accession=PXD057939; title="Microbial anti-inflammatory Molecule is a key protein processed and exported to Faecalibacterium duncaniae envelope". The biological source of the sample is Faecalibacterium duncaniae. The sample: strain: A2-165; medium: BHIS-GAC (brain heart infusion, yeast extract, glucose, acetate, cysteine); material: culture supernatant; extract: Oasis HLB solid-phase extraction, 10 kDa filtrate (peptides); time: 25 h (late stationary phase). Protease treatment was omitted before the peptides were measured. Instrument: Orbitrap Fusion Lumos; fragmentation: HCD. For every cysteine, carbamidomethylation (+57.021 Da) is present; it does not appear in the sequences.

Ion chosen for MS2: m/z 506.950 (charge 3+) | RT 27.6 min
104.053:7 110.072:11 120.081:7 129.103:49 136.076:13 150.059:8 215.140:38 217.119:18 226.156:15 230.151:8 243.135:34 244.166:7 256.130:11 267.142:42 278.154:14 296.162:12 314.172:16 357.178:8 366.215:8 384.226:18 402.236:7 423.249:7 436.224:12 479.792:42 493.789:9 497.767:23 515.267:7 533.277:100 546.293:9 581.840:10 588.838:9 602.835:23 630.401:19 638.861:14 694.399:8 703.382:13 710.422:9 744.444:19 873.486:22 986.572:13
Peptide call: LENPKKYIPGTKM
Assignment confidence: 99%
Modifications: none; Theoretical neutral mass: 1517.8276 Da; Neutral mass: 1517.828 Da; Order not fixed by the main ion series: P4-K6, G10-T11
Ions assigned: 150.059 -> y1 +M | 278.154 -> y2 +K | 436.224 -> y4 +GT | 533.277 -> y5 +P | 267.142 -> y5^2 | 581.840 -> y10^2 | 638.861 -> y11^2 +N | 703.382 -> y12^2 +E | 243.135 -> b2 +LE | 357.178 -> b3 +N | 710.422 -> b6 +PKK | 873.486 -> b7 +Y | 986.572 -> b8 +I | 493.789 -> b8^2 | 515.267 -> y5-H2O | 215.140 -> a2 | 226.156 -> internal PK | 230.151 -> internal TK | 256.130 -> internal PGT | 384.226 -> internal PGTK | 630.401 -> internal PKKYI | 104.053 -> imm M | 136.076 -> imm Y